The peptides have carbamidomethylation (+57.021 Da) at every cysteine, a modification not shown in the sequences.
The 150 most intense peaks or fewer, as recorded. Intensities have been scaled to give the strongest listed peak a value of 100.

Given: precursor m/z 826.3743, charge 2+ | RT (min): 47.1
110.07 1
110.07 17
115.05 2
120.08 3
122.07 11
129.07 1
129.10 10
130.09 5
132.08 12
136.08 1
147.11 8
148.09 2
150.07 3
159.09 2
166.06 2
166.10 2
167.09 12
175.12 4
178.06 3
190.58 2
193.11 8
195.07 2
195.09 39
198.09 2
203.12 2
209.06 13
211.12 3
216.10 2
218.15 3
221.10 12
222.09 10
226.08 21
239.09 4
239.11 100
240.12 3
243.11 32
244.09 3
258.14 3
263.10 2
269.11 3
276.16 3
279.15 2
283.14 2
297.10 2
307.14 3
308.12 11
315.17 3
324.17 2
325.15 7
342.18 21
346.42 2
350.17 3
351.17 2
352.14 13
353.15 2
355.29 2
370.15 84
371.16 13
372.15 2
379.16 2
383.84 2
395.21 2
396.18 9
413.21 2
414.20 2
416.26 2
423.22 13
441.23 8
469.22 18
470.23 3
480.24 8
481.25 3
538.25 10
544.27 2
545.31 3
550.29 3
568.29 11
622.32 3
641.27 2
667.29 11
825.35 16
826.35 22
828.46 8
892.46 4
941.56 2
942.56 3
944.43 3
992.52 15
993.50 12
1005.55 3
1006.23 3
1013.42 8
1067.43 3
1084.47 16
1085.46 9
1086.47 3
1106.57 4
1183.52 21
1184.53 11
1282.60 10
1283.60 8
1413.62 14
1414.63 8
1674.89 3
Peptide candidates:
1. THMVVANTMEDFQ(+0.98)K: firm
Modifications: deamidation on Q13; Chemical formula: C70H110N18O24S2; Theoretical neutral mass: 1650.7382 Da; Intensity explained: 52%; From protein: Bifunctional glutamate/proline--tRNA ligase (EPRS1, P07814); Species: Homo sapiens; Neutral mass: 1650.734 Da
Assigned peaks: 147.11 -> y1 +K, 276.16 -> y2 +Q(+0.98), 423.22 -> y3 +F, 538.25 -> y4 +D, 667.29 -> y5 +E, 1013.42 -> y8 +NTM, 1084.47 -> y9 +A, 1183.52 -> y10 +V, 1282.60 -> y11 +V, 1413.62 -> y12 +M, 239.11 -> b2 +TH, 370.15 -> b3 +M, 469.22 -> b4 +V, 568.29 -> b5 +V, 129.10 -> y1-18, 130.09 -> y1-17, 1067.43 -> y9-17, 221.10 -> b2-18, 352.14 -> b3-18, 550.29 -> b5-18, 211.12 -> a2, 441.23 -> a4, 198.09 -> int. NT-18, 216.10 -> int. NT, 263.10 -> int. DF, 269.11 -> int. HM, 110.07 -> immonium H, 120.08 -> immonium F, 240.12 -> b2+i, 353.15 -> b3-18+i, 371.16 -> b3+i, 470.23 -> b4+i, 1184.53 -> y10+i, 1283.60 -> y11+i, 1414.63 -> y12+i

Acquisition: Source species: Homo sapiens. The protease used was trypsin. For these spectra the fragmentation method was HCD.